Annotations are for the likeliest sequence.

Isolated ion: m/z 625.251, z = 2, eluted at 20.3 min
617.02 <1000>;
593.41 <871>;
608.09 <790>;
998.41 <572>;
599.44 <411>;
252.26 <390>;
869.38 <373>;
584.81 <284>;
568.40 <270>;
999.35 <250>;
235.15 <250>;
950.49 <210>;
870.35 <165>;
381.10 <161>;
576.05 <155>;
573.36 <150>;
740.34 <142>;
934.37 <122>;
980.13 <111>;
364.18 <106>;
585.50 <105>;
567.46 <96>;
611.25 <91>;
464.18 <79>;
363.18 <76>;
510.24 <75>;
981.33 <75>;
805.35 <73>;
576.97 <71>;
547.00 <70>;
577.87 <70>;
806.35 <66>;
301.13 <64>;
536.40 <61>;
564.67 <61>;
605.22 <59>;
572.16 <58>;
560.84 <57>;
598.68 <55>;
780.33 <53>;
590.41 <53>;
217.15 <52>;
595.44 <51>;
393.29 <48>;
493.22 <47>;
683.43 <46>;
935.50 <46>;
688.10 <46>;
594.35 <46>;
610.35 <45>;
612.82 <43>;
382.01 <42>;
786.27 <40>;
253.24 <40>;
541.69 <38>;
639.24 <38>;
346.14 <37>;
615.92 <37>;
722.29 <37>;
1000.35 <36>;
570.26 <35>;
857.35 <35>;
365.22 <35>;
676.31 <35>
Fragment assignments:
998.41  y(8)
252.26  b(2)
869.38  y(7)
568.40  y(9)++
999.35  y(8) M+1
235.15  b(2)-NH3
870.35  y(7) M+1
381.10  b(3)
740.34  y(6)
364.18  b(3)-NH3
611.25  y(5)
464.18  y(4)
363.18  b(3)-H2O
510.24  b(4)
393.29  y(3)
493.22  b(4)-NH3
382.01  b(3) M+1
786.27  b(6)
639.24  b(5)
722.29  y(6)-H2O
857.35  b(7)
365.22  b(3)-NH3 M+1
Putative IDs:
1) NHEEEM(ox)ASMR | 0.99
Mods: oxidation on M6
Elemental formula: C47H76N16O20S2
Matched intensity: 36%
Bond coverage: 7 of 9
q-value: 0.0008
From protein: Keratin, type I cytoskeletal 14 (Krt14, Q61781)
Position in protein: 258-267
Species: Mus musculus
Neutral mass: 1248.487 Da
Order not shown by the fragments: S8-R10

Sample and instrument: The biological material was derived from Mus musculus. The sample: treatment: pulsed SILAC heavy lysine diet. Digested with trypsin. Peptides were fragmented with CID. Low-resolution MS/MS; allow 0.5 m/z on fragment masses.